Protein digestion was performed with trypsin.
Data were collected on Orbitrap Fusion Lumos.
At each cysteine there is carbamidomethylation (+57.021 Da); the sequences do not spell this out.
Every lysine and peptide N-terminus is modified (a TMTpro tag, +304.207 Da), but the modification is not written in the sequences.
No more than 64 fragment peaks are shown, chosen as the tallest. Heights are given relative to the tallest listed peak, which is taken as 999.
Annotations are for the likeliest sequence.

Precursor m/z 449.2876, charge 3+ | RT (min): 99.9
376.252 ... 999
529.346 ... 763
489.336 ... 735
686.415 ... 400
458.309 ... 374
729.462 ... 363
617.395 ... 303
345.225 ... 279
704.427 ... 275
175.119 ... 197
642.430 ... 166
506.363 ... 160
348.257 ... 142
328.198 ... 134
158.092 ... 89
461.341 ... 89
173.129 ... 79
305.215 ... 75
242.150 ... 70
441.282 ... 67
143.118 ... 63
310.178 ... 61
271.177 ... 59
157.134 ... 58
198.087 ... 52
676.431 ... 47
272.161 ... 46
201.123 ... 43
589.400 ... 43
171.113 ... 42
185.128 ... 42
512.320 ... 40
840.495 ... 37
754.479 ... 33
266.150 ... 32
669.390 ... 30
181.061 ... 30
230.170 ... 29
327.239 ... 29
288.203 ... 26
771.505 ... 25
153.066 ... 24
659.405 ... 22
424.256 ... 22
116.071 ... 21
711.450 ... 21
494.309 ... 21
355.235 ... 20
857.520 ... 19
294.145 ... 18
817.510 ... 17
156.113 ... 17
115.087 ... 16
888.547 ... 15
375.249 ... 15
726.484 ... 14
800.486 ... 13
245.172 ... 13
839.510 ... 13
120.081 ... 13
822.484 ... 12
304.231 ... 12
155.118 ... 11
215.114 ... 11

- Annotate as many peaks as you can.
  y1 (175.12), y2 (288.20), y3 (345.23), y4 (458.31), y5 (529.35), y6 (642.43), y7 (729.46), y8 (857.52), b1 (376.25), b2 (489.34), b3 (617.40), b4 (704.43), b5 (817.51), b6 (888.55), y1-NH3 (158.09), y2-NH3 (271.18), y3-NH3 (328.20), y4-NH3 (441.28), y5-NH3 (512.32), y7-H2O (711.45), y8-H2O (839.51), y8-NH3 (840.50), b4-H2O (686.42), b5-NH3 (800.49), a1 (348.26), a2 (461.34), a3 (589.40), a4 (676.43), internal-LG-CO (143.12), internal-LA-CO (157.13), internal-LG (171.11), internal-SL-CO (173.13), internal-LA (185.13), internal-SL (201.12), internal-LQ (242.15), internal-SLA (272.16), internal-LALG (355.24), whole tag (305.22)

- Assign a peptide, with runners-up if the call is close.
  ALQSLALGLR
Probability: 99%

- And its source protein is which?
  Ras GTPase-activating-like protein IQGAP1 (Iqgap1, Q9JKF1), residues 327 to 336; it is shared, with other genes numbering 1.

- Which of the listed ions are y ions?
  y1, y2, y3, y4, y5, y6, y7 and y8.

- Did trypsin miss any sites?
  There are none.

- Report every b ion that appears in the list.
  b1, b2, b3, b4, b5 and b6.